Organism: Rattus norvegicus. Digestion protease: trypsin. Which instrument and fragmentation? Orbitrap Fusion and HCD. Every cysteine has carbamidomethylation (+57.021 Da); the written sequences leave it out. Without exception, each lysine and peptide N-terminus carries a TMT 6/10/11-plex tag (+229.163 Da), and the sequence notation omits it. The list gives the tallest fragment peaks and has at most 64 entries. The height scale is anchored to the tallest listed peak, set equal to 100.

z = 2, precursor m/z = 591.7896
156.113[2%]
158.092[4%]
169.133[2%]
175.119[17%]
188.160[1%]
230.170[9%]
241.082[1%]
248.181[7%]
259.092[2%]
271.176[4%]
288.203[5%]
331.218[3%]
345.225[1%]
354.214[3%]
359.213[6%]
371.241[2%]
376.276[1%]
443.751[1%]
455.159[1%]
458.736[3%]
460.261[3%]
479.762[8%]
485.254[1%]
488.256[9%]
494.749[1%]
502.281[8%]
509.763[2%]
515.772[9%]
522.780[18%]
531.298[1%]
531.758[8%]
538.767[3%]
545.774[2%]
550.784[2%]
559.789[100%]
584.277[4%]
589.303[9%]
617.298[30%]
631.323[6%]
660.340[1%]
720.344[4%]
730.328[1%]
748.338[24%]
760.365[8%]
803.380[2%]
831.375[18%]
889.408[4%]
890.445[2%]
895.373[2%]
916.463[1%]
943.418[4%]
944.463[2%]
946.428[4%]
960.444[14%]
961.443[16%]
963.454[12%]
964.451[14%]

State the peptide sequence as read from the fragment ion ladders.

Precursor m/z = 591.7896, charge = 2+, neutral mass = 1181.565 Da.

b series read N-terminus first; origin at a proton (1.007):
b1 359.213: +358.206 = E with the terminal +229.16
b2 488.256: +129.043 = E
b3 617.298: +129.042 = E
b4 748.338: +131.040 = M
b5 895.373: +147.035 = M(+15.99)
Beyond the last b ion, up to the whole peptide (MH+, less water): 269.19 = a gap that fits L/I + R (order open)

From these steps alone: EEEMM(ox)[gap 269.19].

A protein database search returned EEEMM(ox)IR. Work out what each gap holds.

Gap 269.19 -> IR (269.185)
Whole peptide: calculated 1181.562 Da, measured 1181.565.

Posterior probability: 98%
Fragment matches: [(158.092, "y1-17"), (175.119, "y1"), (230.170, "tag ion"), (271.176, "y2-17"), (288.203, "y2"), (331.218, "a1"), (359.213, "b1"), (371.241, "y3-64"), (460.261, "a2"), (488.256, "b2"), (502.281, "y4-64"), (559.789, "parent-64^2+"), (589.303, "a3"), (617.298, "b3"), (631.323, "y5-64"), (720.344, "a4"), (730.328, "b4-18"), (748.338, "b4"), (760.365, "y6-64"), (831.375, "b5-64"), (895.373, "b5"), (944.463, "b6-64")]